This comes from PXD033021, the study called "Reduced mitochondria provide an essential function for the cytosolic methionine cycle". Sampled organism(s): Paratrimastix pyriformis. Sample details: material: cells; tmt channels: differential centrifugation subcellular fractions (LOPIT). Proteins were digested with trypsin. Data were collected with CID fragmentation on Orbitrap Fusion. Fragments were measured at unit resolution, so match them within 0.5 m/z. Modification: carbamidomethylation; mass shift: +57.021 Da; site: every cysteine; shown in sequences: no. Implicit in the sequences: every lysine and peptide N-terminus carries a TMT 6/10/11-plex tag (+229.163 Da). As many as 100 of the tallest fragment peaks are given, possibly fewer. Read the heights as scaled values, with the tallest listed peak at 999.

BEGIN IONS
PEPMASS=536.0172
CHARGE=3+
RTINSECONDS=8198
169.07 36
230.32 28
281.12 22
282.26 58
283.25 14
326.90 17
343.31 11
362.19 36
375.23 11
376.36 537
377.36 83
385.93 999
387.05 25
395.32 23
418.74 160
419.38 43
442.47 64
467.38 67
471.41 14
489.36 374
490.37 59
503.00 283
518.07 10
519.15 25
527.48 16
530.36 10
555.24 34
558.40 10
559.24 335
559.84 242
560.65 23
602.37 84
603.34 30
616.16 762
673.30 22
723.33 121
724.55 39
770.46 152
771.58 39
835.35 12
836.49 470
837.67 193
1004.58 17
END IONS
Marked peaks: 376.36 is y1 +K | 489.36 is y2 +L | 602.37 is y3 +L | 673.30 is y4 +A | 770.46 is y5 +P | 385.93 is y5++ | 442.47 is y6++ +L | 555.24 is b3 +IPD | 723.33 is b5 +PA | 362.19 is b5++ | 836.49 is b6 +L | 418.74 is b6++ | 467.38 is b7++ +P | 1004.58 is b8 +A | 503.00 is b8++ | 559.24 is b9++ +L | 616.16 is b10++ +L | 377.36 is y1 M+1 | 490.37 is y2 M+1 | 603.34 is y3 M+1 | 771.58 is y5 M+1 | 837.67 is b6 M+1
Rank 1: IPDPALPALLK
Estimated probability: 99%
PTMs: only the fixed ones; Theoretical neutral mass: 1605.0271 Da; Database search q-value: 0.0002; Protein match: ATP-dependent RNA helicase DOB1 (PAPYR_3085, A0ABQ8UNS2); Organism: Paratrimastix pyriformis; Neutral mass: 1605.030 Da; Stretches of unproven order: I1-D3, P4-A5